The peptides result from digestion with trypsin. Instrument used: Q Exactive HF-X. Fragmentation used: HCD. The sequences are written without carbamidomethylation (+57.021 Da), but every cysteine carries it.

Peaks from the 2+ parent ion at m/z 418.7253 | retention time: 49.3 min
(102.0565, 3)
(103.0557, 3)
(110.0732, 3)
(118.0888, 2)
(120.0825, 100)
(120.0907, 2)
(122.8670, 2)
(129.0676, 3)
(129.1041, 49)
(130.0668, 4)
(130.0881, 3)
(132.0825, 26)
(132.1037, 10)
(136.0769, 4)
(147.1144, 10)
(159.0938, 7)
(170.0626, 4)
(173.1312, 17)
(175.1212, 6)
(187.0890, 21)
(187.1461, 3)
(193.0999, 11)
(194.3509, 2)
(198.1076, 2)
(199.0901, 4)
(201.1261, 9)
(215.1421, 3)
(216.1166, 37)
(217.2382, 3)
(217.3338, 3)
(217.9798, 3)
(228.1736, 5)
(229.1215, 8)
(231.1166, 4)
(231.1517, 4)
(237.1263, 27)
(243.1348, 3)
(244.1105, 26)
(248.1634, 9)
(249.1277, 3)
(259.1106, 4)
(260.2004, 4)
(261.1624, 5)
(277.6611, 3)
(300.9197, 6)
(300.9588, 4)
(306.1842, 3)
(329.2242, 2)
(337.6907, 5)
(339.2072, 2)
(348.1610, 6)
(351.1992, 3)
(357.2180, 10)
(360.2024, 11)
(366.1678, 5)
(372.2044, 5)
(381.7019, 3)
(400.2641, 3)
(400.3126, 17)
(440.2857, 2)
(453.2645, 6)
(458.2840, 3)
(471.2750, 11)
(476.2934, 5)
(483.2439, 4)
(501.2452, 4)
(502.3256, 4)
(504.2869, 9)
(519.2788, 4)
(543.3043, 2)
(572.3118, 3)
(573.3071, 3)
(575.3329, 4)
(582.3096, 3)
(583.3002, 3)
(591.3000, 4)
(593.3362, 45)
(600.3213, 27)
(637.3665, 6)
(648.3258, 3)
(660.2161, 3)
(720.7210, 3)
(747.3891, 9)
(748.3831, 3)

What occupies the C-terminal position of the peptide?
A (alanine).

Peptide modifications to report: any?
None to report.

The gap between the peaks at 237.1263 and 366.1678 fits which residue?
Between the peaks lies a gap of 129.0415, matching glutamate (E), for which the residue mass is 129.0426.

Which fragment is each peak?
y2 +FA	237.13
y3 +E	366.17
y5 +KV	593.34
b2 +GW	244.11
b3 +K	372.20
b4 +V	471.28
b5 +E	600.32
b6 +F	747.39
y3-H2O	348.16
y5-H2O	575.33
y6-NH3^2	381.70
b4-H2O	453.26
b5-H2O	582.31
b5-NH3	583.30
a2	216.12
internal-VE-CO	201.13
internal-KV	228.17
internal-VE	229.12
internal-KVE-H2O	339.21
internal-KVE	357.22
internal-KVEF	504.29
E immonium	102.06
F immonium	120.08
W immonium	159.09

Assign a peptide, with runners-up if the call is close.
GWKVEFA
Estimated probability: 0.90

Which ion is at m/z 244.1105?
For m/z 244.1105, the assignment is b2: the first 2 residues (GW), charge 1+.

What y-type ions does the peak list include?
y2, y3 and y5.

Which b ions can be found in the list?
b2, b3, b4, b5 and b6.

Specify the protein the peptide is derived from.
Extracellular electron transfer flavoprotein PplA (pplA, A0AAW9K6Z1, Carnobacterium maltaromaticum), residues 80 to 86.